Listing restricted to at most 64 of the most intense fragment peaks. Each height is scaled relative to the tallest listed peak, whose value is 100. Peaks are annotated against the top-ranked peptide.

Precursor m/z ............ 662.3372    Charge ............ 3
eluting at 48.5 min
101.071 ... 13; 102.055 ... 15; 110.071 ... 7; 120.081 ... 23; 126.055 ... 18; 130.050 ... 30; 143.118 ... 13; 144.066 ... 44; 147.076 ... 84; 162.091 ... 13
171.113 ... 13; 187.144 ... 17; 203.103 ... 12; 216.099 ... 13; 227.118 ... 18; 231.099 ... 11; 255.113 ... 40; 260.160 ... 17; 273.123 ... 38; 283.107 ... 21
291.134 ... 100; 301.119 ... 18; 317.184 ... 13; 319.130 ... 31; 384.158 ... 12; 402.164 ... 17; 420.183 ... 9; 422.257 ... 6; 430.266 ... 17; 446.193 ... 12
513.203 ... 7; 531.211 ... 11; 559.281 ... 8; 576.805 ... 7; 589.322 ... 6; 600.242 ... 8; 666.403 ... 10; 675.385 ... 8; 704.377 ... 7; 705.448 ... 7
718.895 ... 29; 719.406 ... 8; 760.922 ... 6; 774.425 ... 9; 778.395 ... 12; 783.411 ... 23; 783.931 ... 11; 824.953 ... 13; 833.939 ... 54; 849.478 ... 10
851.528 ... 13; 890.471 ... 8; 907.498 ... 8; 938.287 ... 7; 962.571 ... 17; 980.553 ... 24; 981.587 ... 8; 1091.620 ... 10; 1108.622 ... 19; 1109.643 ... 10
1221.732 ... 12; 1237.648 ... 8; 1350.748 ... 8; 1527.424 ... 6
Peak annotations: 147.076 [y1]; 260.160 [y2]; 317.184 [y3]; 430.266 [y4]; 666.403 [y6]; 980.553 [y9]; 1108.622 [y10]; 675.385 [y12++]; 718.895 [y13++]; 783.411 [y14++]; 833.939 [y15++]; 319.130 [b2]; 420.183 [b3]; 130.050 [y1-NH3]; 774.425 [y14-H2O++]; 301.119 [b2-H2O]; 402.164 [b3-H2O]; 531.211 [b4-H2O]; 144.066 [a1]; 291.134 [a2]; 143.118 [internal-IG-CO]; 171.113 [internal-IG]; 203.103 [internal-TE-CO]; 216.099 [internal-SQ]; 231.099 [internal-TE]; 101.071 [imm(Q)]; 102.055 [imm(E)]; 110.071 [imm(H)]; 120.081 [imm(F)]
ID: [+42.0106]-EFTESQLQEGKHVIGLQ
Probability: 99%
Mods: acetylation on the N-terminus
Mass error: -0.2 ppm
Intensity explained: 62%
Cleavages seen: 11 of 16
Source protein: Transgelin (TAGLN, Q01995)
Location: 162-178
Protein's organism: Homo sapiens
Observed mass: 1983.990 Da

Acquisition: The sample was sourced from Homo sapiens. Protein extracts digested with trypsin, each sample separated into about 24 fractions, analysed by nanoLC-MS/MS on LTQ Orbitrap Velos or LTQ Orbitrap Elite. The fragmentation method was HCD.